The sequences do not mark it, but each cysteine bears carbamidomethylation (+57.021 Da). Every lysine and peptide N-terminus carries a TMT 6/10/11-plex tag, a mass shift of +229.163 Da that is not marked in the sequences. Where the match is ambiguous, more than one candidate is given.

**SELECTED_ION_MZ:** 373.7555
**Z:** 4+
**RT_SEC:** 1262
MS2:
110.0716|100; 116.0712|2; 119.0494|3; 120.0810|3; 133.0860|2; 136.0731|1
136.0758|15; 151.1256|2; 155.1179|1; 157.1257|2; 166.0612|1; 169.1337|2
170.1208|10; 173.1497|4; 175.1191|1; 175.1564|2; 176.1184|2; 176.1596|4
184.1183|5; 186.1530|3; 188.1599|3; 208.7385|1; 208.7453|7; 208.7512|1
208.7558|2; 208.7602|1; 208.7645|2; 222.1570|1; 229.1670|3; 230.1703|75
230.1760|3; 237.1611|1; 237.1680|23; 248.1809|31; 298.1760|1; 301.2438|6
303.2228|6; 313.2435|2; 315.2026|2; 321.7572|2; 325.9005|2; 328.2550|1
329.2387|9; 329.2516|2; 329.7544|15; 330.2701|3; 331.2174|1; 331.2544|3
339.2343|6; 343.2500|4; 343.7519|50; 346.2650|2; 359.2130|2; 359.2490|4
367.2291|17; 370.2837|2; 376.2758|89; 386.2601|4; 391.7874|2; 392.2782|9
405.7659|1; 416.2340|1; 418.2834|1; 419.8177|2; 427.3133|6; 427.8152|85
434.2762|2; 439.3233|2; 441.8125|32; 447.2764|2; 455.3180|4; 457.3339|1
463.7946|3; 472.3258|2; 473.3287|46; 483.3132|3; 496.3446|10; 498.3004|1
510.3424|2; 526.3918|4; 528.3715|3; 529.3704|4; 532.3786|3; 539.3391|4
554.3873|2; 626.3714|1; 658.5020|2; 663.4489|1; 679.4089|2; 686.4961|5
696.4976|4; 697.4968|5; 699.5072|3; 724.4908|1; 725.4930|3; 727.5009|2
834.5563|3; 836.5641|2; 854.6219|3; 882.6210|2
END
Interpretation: VKPVHPK [0.99]
Elemental formula: C62[13C]12H125N14[15N]3O14
Monoisotopic mass: 1490.9906 Da
Mass error: +1.6 ppm
Explained intensity: 56%
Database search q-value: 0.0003
Protein: RNA-binding protein 28 (RBM28, Q9NW13)
Residues: 689-695
Species: Homo sapiens
Measured neutral mass: 1490.993 Da
Peak annotations: immonium H (110.07) | tag ion (230.17) | y2^2 (237.17) | a1 (301.24) | b1 (329.24) | b2^2 (343.75) | y1-17 (359.25) | y1 (376.28) | b3^2 (392.28) | b4^2 (441.81) | y2-18 (455.32) | y2 (473.33) | b5^2 (510.34) | KPV internal (554.39) | a2 (658.50) | b2 (686.50) | a4 (854.62) | b4 (882.62)

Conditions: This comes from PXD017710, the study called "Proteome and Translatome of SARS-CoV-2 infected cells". Sample from Homo sapiens. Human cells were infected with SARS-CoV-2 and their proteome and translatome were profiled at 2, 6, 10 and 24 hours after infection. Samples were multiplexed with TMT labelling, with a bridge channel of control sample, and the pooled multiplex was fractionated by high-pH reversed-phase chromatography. Recorded for this sample: run type: fraction series; material: cells; fraction: 8. enzyme=trypsin. Spectra from Q Exactive HF, fragmentation method HCD.